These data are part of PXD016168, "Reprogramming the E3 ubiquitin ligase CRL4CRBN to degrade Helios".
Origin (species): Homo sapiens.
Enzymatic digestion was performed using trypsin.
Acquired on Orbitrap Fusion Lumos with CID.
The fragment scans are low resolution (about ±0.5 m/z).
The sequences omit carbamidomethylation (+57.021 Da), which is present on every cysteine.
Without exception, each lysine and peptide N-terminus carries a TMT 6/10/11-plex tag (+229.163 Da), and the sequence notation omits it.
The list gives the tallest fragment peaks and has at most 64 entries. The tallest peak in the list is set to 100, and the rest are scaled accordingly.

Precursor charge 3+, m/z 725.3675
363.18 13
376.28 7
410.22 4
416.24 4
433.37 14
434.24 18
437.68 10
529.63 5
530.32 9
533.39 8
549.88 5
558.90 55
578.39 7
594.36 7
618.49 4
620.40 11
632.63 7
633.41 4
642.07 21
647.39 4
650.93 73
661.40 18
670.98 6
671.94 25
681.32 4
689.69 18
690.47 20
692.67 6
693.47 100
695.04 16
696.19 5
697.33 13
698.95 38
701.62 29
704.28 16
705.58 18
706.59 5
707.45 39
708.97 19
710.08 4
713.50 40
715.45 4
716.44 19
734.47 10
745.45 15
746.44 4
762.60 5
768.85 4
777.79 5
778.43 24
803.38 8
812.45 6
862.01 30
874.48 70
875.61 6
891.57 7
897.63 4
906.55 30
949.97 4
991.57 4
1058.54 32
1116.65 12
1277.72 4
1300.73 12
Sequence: AN(+0.98)NSQEPSPQLASSVASTR (60%); else ANN(+0.98)SQEPSPQLASSVASTR (35%)
Positional isomers that this scan does not fully resolve.
Organism: Homo sapiens | Observed mass: 2173.081 Da
Matched peaks for the leading candidate: 650.93 = y13(2+) | 874.48 = b6 | 558.90 = y11(2+) | 707.45 = y7 | 698.95 = b11(2+) | 1058.54 = b8 | 862.01 = b15-18(2+) | 906.55 = b16(2+) | 778.43 = y8 | 642.07 = y13-18(2+) or b10(2+) | 434.24 = y4 | 745.45 = b5 | 363.18 = y3 | 1116.65 = y11 | 1300.73 = y13 | 620.40 = y6 | 734.47 = b12(2+) | 530.32 = b3 | 533.39 = y5 | 891.57 = y9 | 578.39 = b9(2+) | 875.61 = b6+i | 812.45 = b14-18(2+) | 549.88 = y11-18(2+) | 715.45 = y14(2+) | 897.63 = b16-18(2+) | 746.44 = b5+i | 949.97 = b17(2+) | 991.57 = b18-18(2+)